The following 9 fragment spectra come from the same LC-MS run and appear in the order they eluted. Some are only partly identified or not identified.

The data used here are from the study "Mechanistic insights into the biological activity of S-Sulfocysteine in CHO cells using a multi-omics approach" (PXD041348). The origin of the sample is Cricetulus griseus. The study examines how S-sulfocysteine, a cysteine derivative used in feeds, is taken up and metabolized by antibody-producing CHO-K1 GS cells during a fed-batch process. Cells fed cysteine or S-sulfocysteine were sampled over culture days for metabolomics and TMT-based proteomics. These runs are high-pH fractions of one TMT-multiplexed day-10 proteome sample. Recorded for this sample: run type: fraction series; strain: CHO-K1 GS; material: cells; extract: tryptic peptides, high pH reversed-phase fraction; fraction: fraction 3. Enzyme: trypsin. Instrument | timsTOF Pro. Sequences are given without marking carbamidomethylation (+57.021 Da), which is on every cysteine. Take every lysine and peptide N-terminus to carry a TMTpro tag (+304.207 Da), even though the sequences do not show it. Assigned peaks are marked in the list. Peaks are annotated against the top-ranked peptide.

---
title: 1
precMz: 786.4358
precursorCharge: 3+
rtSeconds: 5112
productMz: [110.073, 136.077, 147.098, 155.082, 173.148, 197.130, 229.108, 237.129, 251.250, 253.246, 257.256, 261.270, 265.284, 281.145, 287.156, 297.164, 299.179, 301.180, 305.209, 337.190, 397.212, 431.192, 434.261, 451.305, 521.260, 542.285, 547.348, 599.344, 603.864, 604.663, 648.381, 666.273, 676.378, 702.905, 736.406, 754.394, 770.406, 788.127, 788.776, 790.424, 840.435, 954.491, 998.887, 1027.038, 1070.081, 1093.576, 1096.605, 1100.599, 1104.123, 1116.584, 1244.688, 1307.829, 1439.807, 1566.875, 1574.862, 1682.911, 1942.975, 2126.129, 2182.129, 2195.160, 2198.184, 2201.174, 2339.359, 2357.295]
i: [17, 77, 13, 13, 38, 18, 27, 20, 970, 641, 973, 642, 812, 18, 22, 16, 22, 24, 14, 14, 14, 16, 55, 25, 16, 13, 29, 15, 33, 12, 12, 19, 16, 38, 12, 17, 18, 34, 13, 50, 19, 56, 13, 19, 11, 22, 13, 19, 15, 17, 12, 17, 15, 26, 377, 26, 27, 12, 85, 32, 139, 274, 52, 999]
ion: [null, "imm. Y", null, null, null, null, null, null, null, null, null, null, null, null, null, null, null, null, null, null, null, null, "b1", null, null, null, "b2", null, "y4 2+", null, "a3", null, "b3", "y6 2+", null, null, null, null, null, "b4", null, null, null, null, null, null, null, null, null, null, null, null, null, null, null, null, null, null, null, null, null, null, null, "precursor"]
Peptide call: EIENYPTCYKK - high
Mods: only the fixed ones
Elemental formula: C88[13C]21H172N18[15N]6O30S
Mass error: -2.7 ppm
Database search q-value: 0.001
Source protein: Gamma-soluble NSF attachment protein (Napg, A0A8C2MQ89)
Protein's organism: Cricetulus griseus
Neutral mass: 2356.286 Da

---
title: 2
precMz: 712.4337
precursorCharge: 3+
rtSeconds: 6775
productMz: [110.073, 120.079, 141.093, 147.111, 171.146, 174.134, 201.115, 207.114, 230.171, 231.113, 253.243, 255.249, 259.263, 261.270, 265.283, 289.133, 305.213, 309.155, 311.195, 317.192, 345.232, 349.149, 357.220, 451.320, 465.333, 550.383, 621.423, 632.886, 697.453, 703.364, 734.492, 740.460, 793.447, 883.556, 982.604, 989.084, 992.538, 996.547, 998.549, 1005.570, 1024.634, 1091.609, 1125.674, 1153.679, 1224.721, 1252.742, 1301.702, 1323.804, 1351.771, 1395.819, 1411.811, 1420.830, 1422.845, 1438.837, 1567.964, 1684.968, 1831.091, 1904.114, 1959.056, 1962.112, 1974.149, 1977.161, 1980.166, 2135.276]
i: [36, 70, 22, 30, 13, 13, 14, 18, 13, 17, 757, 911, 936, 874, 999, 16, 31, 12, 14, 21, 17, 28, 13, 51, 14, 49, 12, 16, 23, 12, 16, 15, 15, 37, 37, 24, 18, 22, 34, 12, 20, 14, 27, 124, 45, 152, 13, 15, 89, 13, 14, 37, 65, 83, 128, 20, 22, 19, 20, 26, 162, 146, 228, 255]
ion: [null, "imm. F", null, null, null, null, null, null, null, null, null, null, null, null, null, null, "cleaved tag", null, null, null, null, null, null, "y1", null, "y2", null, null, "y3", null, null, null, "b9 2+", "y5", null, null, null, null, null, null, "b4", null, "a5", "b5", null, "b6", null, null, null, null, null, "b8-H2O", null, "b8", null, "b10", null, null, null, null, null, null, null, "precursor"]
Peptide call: SKAEEVVSFVK - high
Mods: only the fixed ones
Elemental formula: C79[13C]21H166N16[15N]6O27
Mass error: -1.2 ppm
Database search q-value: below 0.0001
Source protein: FUN14 domain-containing protein 2 (Fundc2, A0A061HYK1)
Protein's organism: Cricetulus griseus
Neutral mass: 2134.279 Da

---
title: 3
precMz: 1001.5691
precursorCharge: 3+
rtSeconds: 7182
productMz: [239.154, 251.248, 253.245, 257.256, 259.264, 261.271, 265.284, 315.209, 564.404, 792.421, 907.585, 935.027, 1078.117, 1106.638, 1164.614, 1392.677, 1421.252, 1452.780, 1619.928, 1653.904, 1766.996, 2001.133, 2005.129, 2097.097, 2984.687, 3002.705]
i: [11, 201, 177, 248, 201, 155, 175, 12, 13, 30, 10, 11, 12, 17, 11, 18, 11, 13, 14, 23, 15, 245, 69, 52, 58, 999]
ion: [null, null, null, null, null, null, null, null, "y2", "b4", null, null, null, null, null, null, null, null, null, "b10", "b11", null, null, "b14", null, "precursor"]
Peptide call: MIQDGKGDVTITNDGATILK - high
Mods: only the fixed ones
Elemental formula: C112[13C]21H227N27[15N]6O41S
Mass error: -2.8 ppm
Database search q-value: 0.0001
Source protein: T-complex protein 1 subunit delta (Cct4, A0A8C2MDL6)
Protein's organism: Cricetulus griseus
Neutral mass: 3001.685 Da

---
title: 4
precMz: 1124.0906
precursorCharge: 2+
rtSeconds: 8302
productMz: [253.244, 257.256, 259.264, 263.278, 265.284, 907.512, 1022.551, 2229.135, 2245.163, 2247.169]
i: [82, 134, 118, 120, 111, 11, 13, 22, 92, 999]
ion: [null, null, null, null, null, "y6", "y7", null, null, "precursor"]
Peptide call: NICFTVWDVGGQDK - low
Neutral mass: 2246.167 Da

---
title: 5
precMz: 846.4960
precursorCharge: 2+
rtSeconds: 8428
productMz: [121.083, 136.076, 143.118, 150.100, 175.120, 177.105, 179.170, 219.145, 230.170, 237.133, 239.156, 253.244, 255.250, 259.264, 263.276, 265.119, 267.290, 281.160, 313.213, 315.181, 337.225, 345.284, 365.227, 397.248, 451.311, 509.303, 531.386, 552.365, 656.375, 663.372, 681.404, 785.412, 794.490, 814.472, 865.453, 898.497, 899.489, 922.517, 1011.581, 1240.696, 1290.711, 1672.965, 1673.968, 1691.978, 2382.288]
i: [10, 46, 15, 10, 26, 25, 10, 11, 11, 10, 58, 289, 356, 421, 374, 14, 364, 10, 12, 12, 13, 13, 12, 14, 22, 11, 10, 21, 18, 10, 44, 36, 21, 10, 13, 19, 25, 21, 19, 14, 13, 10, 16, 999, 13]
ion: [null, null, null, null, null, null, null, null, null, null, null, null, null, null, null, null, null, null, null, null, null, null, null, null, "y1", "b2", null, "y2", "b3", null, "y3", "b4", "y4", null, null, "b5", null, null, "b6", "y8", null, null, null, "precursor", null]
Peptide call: FGFEIIETK - high
Mods: only the fixed ones
Elemental formula: C68[13C]14H128N12[15N]4O21
Mass error: -1.0 ppm
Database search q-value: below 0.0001
Neutral mass: 1690.977 Da

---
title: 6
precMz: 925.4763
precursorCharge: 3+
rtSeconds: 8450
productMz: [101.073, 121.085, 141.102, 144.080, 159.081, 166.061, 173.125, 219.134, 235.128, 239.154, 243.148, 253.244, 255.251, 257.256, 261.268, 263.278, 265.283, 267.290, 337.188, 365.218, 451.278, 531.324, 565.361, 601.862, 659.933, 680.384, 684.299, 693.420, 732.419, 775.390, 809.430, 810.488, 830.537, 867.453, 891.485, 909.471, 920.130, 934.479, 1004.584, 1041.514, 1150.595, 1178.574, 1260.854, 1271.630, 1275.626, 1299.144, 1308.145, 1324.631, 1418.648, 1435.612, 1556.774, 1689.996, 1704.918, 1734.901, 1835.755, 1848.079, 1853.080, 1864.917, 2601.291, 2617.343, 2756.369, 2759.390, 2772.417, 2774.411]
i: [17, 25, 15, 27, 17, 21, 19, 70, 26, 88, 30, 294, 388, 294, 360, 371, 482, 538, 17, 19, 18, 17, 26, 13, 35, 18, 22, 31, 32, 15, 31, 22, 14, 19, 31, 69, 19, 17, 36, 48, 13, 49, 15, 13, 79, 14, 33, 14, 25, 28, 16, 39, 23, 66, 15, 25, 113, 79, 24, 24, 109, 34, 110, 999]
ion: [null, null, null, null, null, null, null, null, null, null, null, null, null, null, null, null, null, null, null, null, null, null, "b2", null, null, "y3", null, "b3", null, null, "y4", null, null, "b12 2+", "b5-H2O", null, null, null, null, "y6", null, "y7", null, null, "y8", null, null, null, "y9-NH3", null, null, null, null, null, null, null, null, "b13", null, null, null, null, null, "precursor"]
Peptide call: FIQESIFGICPHMTEDNK - high
Mods: only the fixed ones
Elemental formula: C111[13C]14H194N26[15N]4O36S2
Mass error: +0.2 ppm
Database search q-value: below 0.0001
Neutral mass: 2773.407 Da

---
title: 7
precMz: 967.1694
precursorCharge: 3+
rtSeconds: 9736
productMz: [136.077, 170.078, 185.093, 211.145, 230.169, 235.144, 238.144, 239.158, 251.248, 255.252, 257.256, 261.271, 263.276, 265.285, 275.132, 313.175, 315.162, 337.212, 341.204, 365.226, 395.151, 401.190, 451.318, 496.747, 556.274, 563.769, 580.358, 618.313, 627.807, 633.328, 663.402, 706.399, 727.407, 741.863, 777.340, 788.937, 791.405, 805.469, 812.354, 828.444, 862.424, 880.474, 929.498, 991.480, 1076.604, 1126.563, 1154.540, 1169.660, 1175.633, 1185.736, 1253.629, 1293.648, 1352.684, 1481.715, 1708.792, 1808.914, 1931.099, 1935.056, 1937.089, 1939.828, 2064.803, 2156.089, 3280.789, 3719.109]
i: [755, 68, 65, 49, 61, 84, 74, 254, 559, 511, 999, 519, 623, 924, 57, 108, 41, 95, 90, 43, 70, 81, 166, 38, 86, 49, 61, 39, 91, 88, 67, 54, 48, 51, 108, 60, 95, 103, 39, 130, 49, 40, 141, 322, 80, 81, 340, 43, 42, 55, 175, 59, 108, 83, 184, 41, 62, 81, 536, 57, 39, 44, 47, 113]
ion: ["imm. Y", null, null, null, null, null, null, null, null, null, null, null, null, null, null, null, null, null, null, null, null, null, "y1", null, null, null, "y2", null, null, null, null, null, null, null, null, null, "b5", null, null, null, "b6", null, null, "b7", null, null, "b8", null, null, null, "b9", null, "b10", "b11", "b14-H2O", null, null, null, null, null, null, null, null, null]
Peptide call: WGDAGAEYVVESTGIFTTMEK - high
Mods: only the fixed ones
Elemental formula: C118[13C]14H201N25[15N]4O41S
Mass error: +8.9 ppm
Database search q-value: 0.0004
Neutral mass: 2898.486 Da

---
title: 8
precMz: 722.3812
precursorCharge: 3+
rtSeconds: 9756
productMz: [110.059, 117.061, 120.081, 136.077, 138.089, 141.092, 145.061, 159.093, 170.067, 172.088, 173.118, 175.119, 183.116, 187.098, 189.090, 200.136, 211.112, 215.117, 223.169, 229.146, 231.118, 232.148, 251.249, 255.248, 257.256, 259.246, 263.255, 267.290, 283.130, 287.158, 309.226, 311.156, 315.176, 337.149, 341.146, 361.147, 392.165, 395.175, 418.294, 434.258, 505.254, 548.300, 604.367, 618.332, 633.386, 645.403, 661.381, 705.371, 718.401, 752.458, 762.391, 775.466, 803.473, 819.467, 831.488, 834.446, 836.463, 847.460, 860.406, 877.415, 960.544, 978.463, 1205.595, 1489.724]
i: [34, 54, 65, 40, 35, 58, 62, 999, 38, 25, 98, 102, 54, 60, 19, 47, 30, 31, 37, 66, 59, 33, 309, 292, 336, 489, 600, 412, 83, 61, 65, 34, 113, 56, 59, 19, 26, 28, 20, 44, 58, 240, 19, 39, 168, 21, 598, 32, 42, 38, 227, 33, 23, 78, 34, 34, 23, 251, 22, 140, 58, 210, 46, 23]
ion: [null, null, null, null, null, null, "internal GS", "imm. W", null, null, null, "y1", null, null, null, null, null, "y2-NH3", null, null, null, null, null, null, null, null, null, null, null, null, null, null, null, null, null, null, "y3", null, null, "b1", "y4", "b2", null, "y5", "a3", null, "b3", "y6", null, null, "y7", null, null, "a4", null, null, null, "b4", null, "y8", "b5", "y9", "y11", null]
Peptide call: ENLWLNLTDGSILCGR - very high
Mods: only the fixed ones
Elemental formula: C88[13C]7H154N24[15N]2O29S
Mass error: -2.5 ppm
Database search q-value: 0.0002
Neutral mass: 2164.122 Da

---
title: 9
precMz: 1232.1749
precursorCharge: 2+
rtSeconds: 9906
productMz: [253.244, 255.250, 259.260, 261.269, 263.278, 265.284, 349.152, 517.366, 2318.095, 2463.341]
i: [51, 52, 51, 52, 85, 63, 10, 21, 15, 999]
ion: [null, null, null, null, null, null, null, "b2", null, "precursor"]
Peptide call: LVPLLNTGDIIIDGGNSEYR - low
Neutral mass: 2462.335 Da